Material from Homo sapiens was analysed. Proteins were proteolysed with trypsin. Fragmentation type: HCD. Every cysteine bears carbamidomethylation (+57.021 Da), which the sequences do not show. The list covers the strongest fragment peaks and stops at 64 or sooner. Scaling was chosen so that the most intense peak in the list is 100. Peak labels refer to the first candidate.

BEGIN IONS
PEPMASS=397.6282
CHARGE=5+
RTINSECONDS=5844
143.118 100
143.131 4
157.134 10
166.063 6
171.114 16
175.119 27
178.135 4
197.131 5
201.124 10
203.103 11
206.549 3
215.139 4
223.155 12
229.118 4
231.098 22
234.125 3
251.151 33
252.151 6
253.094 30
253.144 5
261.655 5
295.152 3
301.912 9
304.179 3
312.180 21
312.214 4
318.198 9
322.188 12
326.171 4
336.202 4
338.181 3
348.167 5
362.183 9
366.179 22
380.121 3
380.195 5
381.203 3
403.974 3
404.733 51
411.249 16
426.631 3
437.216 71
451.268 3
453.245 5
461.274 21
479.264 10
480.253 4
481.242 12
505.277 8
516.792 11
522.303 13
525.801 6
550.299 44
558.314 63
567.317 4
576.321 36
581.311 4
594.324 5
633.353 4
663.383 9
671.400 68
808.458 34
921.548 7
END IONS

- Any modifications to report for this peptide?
  None.

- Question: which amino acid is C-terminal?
  R, arginine.

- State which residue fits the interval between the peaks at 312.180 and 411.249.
  A residue mass of 99.068, that of valine (V), matches the observed gap of 99.069.

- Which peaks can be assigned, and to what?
  143.118,a2
171.114,b2
175.119,y1
197.131,internal LT-H2O
201.124,internal DI-CO
203.103,internal TE-CO
215.139,internal LT
223.155,internal LH-CO
229.118,internal DI
231.098,internal TE
251.151,internal LH
253.094,internal HD
295.152,y2-NH3
312.180,y2
322.188,internal ALH
336.202,y5^2
362.183,internal EIH-H2O
366.179,internal LHD
380.195,internal EIH
404.733,y6^2
411.249,y3
437.216,internal ALHD
461.274,y7^2
479.264,internal LHDI
481.242,internal TEIH
516.792,y8-H2O^2
525.801,y8^2
558.314,y4
567.317,y9-H2O^2
576.321,y9^2
671.400,y5
808.458,y6
921.548,y7

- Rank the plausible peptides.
  GLALHDILTEIHLFVHR (confidence 99%)

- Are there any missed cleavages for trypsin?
  None present.

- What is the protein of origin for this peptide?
  Replication factor C subunit 5 (RFC5, P40937), residues 274 to 290.

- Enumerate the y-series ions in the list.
  y1, y2, y3, y4, y5, y6, y7, y8 and y9.